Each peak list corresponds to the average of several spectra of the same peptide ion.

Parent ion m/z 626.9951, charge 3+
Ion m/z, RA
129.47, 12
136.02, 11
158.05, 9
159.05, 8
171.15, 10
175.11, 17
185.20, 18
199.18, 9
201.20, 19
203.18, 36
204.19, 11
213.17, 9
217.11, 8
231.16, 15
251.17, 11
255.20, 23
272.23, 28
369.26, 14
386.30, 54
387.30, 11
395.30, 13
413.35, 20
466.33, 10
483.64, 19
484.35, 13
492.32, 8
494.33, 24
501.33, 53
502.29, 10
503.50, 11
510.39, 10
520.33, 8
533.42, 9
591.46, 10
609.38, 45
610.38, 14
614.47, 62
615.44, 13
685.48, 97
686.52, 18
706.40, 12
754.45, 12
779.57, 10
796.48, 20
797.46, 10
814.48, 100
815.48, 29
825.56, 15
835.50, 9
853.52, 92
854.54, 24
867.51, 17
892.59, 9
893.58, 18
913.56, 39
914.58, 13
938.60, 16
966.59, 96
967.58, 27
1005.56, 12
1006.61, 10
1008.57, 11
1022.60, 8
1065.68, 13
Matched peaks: y7 at 814.48, y6 at 685.48, b9 at 966.59, b8 at 853.52, y5 at 614.47, y3 at 386.30, y4 at 501.33, b6 at 609.38, y8 at 913.56, y7 iso1 at 815.48, y2 at 272.23, b9 iso1 at 967.58, b8 iso1 at 854.54, b5 at 494.33, y2-17 at 255.20, y7-18 at 796.48, y6 iso1 at 686.52, y1 at 175.11, y3-17 at 369.26, b6 iso1 at 610.38, y8 iso1 at 914.58, y5 iso1 at 615.44, b4 at 395.30, b10 at 1065.68, b7 at 706.40, y3 iso1 at 387.30, y4^2+ at 251.17, y4 iso1 at 502.29, a5 at 466.33, b2 at 171.15, b10^2+ at 533.42, b8-18 at 835.50
Match: VASHVDPFLVEALDNPR (secure)
Chemical formula: C84H131N23O26; Intensity explained: 71%; Backbone bonds with an ion: 14 of 16; Stretches of unproven order: V1-A2, S3-H4

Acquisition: Sample from Zea mays. How were the ions fragmented? By HCD. Expect fragment mass errors of up to 0.5 m/z.